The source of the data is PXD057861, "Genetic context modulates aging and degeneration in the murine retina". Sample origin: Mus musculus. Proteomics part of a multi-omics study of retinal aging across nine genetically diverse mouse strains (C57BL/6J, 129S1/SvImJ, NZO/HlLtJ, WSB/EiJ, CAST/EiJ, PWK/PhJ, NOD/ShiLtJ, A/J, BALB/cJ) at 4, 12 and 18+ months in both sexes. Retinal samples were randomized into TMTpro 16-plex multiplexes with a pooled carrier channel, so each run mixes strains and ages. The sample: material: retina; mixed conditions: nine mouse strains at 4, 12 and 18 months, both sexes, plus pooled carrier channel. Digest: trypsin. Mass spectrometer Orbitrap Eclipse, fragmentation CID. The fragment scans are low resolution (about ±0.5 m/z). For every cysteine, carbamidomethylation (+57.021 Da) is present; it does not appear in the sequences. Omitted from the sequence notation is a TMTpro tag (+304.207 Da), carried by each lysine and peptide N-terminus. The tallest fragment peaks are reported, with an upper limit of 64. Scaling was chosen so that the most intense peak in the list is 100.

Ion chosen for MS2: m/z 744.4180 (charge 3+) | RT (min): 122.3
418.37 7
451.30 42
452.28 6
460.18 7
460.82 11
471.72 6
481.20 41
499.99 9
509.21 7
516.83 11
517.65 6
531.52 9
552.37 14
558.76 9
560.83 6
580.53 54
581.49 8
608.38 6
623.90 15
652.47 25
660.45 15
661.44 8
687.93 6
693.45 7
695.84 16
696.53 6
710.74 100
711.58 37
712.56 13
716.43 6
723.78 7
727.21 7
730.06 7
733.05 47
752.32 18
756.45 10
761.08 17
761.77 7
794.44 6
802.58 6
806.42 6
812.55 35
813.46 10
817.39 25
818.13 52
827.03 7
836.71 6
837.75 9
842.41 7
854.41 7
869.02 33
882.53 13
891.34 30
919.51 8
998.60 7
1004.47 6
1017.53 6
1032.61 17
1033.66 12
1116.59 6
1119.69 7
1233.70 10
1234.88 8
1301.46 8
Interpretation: ILPQYLSNWTMEK, probability 99%
Monoisotopic mass: 2230.2317 Da
Intensity explained: 48%
Backbone bonds with an ion: 12 of 12
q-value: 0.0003
Protein: Apoptosis-inducing factor 1, mitochondrial (Aifm1, Q9Z0X1)
Residues: 342-354
Protein's organism: Mus musculus
Observed mass: 2230.232 Da
Order not fixed by the main ion series: none
Identified fragments:
b1: 418.37
y1: 451.30
y1 isotope: 452.28
y5++: 499.99
b6++: 516.83
b2: 531.52
y2: 580.53
y2 isotope: 581.49
b8-H2O++: 608.38
y3-H2O: 693.45
b9++: 710.74
b4: 756.45
b10++: 761.08
y4-H2O: 794.44
y10++: 802.58
y4: 812.55
y4 isotope: 813.46
b11-H2O++: 817.39
b12++: 891.34
b5: 919.51
y5: 998.60
b6: 1032.61
b6 isotope: 1033.66
b7: 1119.69
b8: 1233.70
b8 isotope: 1234.88